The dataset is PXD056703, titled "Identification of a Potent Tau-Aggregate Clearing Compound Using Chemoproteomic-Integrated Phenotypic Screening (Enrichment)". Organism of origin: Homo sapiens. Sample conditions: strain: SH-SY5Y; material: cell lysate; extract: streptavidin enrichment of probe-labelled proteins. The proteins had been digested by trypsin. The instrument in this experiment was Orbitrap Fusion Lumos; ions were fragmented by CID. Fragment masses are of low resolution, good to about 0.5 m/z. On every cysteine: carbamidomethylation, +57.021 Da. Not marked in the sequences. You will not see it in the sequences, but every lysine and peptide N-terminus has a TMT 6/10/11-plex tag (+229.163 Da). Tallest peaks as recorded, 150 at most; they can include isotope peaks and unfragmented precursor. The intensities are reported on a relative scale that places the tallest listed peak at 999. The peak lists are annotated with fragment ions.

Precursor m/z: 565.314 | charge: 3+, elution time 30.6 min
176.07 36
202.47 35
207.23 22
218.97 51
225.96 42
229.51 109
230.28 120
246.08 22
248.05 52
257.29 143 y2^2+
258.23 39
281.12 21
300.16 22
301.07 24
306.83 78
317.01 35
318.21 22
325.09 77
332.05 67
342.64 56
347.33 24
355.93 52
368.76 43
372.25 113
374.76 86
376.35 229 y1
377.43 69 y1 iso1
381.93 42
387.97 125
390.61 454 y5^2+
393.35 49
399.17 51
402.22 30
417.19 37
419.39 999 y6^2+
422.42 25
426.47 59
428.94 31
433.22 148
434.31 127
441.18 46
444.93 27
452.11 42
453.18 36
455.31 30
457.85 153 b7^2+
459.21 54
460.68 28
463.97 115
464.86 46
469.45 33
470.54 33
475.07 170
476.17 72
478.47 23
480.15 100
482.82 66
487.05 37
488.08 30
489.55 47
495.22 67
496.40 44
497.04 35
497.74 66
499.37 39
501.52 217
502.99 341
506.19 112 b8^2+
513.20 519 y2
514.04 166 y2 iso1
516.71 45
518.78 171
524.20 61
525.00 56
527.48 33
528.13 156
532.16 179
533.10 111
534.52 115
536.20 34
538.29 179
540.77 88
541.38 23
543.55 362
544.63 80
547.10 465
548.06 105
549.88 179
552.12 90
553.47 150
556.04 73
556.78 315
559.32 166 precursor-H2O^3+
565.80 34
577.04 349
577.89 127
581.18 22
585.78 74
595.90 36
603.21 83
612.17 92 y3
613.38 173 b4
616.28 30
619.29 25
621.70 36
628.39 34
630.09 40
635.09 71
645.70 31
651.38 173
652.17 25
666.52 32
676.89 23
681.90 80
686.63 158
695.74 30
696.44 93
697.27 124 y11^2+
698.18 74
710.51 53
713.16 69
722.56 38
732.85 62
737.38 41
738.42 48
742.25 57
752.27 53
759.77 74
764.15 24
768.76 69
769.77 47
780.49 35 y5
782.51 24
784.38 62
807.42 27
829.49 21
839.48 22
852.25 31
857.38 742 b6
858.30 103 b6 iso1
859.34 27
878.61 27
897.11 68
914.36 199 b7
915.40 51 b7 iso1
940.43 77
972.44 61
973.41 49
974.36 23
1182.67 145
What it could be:
1) ASPQEN(deam)GPAVHK, probability 0.95
Mods: deamidation on N6 | Molecular formula: C68[13C]8H122N18[15N]2O23 | Explained intensity: 31% | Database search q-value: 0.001 | Observed mass: 1692.920 Da | Order not shown by the fragments: S2-Q4, E5-N6